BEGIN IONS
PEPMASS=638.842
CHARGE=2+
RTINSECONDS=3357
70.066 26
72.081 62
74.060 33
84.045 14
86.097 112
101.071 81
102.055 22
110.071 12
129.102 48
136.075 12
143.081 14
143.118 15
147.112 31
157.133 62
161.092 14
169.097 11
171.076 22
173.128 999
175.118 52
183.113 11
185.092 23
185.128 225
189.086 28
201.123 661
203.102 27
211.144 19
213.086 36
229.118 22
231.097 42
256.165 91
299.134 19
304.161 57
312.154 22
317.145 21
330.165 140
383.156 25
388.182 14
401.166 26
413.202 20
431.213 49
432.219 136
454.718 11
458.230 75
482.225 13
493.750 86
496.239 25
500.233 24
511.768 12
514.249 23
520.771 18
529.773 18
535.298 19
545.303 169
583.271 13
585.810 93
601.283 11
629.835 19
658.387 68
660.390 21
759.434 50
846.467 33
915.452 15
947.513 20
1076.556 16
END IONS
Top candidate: TVETSTLLQER (confidence 99%)
Modified residues: none; Elemental formula: C53H93N15O21; Backbone bonds with an ion: 9 of 10; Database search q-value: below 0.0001; Species: Cryptococcus neoformans; Precursor neutral mass: 1275.669 Da; Residues whose order the peaks leave open: T1-V2
Assigned peaks: 175.118 (y1 +R), 304.161 (y2 +E), 432.219 (y3 +Q), 545.303 (y4 +L), 658.387 (y5 +L), 759.434 (y6 +T), 846.467 (y7 +S), 947.513 (y8 +T), 1076.556 (y9 +E), 201.123 (b2 +TV), 330.165 (b3 +E), 431.213 (b4 +T), 529.773 (y9-H2O++), 183.113 (b2-H2O), 312.154 (b3-H2O), 413.202 (b4-H2O), 500.233 (b5-H2O), 601.283 (b6-H2O), 74.060 (a1), 173.128 (a2), 629.835 (precursor-H2O++), 161.092 (int. TS-CO), 171.076 (int. TS-H2O), 189.086 (int. TS), 203.102 (int. ET-CO), 213.086 (int. ET-H2O), 229.118 (int. VE), 231.097 (int. ET), 72.081 (imm. V), 84.045 (imm. E-H2O), 86.097 (imm. L/I), 101.071 (imm. Q), 102.055 (imm. E)

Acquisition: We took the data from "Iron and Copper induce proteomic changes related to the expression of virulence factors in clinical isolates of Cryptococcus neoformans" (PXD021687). Species: Cryptococcus neoformans VNI. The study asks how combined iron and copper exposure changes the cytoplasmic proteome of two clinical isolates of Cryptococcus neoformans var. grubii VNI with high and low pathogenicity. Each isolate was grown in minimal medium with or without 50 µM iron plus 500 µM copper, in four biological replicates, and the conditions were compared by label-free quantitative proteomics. Proteolytic enzyme: trypsin. Source instrument: Q Exactive HF.